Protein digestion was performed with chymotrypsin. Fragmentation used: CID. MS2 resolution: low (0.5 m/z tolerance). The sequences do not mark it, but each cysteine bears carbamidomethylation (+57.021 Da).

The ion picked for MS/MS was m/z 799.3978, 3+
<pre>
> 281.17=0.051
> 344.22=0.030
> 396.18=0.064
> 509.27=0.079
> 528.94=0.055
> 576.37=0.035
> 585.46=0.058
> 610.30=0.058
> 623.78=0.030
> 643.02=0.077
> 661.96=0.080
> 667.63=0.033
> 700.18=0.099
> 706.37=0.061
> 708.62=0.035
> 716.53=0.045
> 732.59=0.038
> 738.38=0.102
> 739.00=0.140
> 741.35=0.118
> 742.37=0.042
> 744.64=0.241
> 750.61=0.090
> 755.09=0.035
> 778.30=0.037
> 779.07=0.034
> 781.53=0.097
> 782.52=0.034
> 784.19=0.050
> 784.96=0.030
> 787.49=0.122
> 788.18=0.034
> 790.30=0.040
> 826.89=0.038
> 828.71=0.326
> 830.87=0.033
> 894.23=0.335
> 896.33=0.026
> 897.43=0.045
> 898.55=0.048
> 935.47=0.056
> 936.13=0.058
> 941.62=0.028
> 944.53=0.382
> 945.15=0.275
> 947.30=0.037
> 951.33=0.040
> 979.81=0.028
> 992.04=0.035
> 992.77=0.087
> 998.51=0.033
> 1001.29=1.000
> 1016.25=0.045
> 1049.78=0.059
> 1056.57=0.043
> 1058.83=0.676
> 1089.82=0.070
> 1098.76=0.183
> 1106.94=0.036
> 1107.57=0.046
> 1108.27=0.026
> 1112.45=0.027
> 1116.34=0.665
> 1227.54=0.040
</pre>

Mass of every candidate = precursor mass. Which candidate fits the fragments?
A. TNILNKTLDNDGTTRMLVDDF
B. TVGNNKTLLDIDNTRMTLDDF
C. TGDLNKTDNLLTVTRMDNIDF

Choice B (TVGNNKTLLDIDNTRMTLDDF). Compare the matched b and y ions: 9 for A, 24 for B and 4 for C.

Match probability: 99%
Assignments:
281.17 y2
344.22 a4
396.18 y3
509.27 y4
528.94 b10(2+)
585.46 b11(2+)
610.30 y5
643.02 b12(2+)
700.18 b13(2+)
741.35 y6
742.37 y6 isotope
744.64 b20(3+)
750.61 b14(2+)
828.71 b15(2+)
894.23 b16(2+)
897.43 y7
941.62 b9
944.53 b17(2+)
992.77 b18-NH3(2+)
998.51 y8
1001.29 b18(2+)
1056.57 b10
1058.83 b19(2+)
1098.76 y19(2+)
1112.45 y9
1116.34 b20(2+)
1227.54 y10